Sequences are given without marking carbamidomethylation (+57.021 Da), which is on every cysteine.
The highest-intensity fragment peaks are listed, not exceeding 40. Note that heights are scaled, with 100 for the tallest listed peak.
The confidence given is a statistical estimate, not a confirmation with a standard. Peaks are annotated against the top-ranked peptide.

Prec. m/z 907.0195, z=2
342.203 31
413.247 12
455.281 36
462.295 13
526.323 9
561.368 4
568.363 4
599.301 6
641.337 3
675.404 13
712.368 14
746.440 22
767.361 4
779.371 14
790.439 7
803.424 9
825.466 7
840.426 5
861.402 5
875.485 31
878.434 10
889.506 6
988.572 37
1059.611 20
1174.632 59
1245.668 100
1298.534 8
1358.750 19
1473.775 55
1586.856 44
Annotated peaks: 462.295 y4 | 561.368 y5 +V | 675.404 y6 +N | 746.440 y7 +A | 875.485 y8 +E | 988.572 y9 +L | 1059.611 y10 +A | 1174.632 y11 +D | 1245.668 y12 +A | 1358.750 y13 +I | 1473.775 y14 +D | 1586.856 y15 +L | 455.281 b4 | 568.363 b5 +I | 825.466 b8 +ADA | 342.203 LLD internal
Proposed peptide: ILLDIADALEANVTTIK - confident, 99%
Mods: none | Monoisotopic mass: 1812.0244 Da | Mass error: +0.0 ppm | Matched intensity: 81% | Cleavages seen: 12 of 16 | Residues the ladder does not order: T14-K17

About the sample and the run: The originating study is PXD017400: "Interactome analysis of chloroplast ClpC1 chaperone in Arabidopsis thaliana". Origin (species): Arabidopsis thaliana. Strep-Tactin XT affinity purification, SDS-PAGE, 6 gel slices per lane, in-gel trypsin digestion, nanoLC C18 100 min gradient, Q Exactive data-dependent MS/MS. Conditions of this sample: material: rosette leaf, StrepTactin affinity eluate. Protease: trypsin. The instrument was Q Exactive.